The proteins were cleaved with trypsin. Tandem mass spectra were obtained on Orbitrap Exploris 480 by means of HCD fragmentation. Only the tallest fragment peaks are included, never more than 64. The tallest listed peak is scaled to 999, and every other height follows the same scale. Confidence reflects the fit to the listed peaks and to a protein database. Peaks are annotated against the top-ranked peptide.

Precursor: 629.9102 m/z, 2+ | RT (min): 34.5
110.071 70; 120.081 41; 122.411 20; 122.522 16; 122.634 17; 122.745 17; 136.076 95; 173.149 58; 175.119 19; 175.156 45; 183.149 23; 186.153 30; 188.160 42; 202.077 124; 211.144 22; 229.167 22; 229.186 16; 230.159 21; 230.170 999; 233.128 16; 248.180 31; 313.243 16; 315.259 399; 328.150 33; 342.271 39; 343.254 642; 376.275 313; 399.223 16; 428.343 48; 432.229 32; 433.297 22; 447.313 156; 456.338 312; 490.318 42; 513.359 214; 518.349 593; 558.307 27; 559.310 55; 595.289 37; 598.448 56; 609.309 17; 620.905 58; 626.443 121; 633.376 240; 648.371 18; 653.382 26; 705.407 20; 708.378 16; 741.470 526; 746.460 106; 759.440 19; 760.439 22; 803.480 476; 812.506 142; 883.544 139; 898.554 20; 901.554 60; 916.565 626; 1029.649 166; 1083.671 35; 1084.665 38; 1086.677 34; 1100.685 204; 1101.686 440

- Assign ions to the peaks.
  whole tag: 230.170
b1: 343.254
y7: 916.565
y3: 518.349
b5: 741.470
y6: 803.480
a1: 315.259
y1: 376.275
b2: 456.338
y4: 633.376
b3: 513.359
y2: 447.313
b6: 812.506
b7: 883.544
b4: 626.443
y5: 746.460
precursor-H2O++: 620.905
a4: 598.448
a2: 428.343
y7-H2O: 898.554
int LGLD: 399.223

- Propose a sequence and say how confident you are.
  [+229.1629]-ILGLDAAK[+229.1629]
Match confidence: 99%